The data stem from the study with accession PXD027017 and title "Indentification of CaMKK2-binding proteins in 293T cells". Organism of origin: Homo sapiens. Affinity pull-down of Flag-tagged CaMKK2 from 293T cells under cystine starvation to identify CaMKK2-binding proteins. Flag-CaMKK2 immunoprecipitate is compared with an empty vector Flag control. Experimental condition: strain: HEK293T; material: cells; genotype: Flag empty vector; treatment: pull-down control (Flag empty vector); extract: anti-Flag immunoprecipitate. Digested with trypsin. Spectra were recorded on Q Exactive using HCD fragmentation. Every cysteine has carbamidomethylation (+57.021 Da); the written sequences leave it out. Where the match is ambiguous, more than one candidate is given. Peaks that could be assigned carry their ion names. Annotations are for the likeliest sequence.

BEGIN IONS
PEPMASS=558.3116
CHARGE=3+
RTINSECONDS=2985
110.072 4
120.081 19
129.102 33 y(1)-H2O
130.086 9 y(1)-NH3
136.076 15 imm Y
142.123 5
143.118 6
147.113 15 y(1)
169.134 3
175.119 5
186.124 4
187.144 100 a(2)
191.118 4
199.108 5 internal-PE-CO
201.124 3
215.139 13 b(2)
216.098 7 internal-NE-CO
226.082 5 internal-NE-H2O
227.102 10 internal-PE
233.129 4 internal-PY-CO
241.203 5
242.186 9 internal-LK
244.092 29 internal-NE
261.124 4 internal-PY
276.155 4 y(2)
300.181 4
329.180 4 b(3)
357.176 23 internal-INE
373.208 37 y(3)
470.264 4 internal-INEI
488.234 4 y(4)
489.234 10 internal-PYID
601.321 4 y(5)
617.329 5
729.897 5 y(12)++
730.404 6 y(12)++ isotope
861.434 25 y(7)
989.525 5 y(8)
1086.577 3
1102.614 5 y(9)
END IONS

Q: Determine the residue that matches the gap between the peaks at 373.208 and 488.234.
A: With a residue mass of 115.027, aspartate (D) matches the gap of 115.026.

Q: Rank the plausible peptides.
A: TINEILKPYIDPEK
ID confidence: 0.99